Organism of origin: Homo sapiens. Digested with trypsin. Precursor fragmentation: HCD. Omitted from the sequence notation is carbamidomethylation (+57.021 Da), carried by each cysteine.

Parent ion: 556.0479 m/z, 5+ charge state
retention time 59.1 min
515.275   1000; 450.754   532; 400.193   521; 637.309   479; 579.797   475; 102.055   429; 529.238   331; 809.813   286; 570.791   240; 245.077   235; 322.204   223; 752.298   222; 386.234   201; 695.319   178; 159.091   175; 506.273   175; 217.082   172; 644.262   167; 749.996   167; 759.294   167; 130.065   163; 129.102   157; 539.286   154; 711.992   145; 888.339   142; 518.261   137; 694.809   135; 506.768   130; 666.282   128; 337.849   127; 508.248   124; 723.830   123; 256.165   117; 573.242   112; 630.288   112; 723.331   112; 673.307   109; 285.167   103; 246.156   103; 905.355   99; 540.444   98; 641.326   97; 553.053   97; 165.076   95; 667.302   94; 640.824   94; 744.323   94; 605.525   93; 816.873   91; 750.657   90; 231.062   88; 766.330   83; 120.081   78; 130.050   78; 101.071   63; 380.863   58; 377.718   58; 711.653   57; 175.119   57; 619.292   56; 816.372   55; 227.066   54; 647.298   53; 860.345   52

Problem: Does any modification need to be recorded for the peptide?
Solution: Modifications to report: none.

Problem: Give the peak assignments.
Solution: y1 +R (175.119), y5²⁺ (322.204), y6²⁺ +Q (386.234), y7²⁺ +E (450.754), y8²⁺ +E (515.275), y9²⁺ +E (579.797), y10²⁺ +D (637.309), y12²⁺ +GD (723.331), y13²⁺ +W (816.372), y15³⁺ +KE (630.288), y16³⁺ +E (673.307), y17³⁺ +D (711.653), y18³⁺ +D (749.996), b3 +RGA (285.167), b4 +D (400.193), b5 +E (529.238), b6 +D (644.262), b7 +D (759.294), b8 +E (888.339), b10²⁺ +KE (573.242), b11²⁺ +W (666.282), b13²⁺ +GD (752.298), b14²⁺ +D (809.813), y6-NH3²⁺ (377.718), y8-H2O²⁺ (506.273), y8-NH3²⁺ (506.768), y9-H2O²⁺ (570.791), precursor⁴⁺ (694.809), DE-CO internal (217.082), DE-H2O internal (227.066), DD internal (231.062), DE internal (245.077), imm Q (101.071), imm E (102.055), imm W (159.091), y12²⁺ isotope (723.830), y13²⁺ isotope (816.873)

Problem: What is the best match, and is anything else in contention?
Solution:
#1 RGADEDDEKEWGDDEEEQPSKRR | 99%

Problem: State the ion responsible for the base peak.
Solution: You are looking at y8²⁺ at m/z 515.275, which corresponds to the last 8 residues (EEQPSKRR), charge 2+.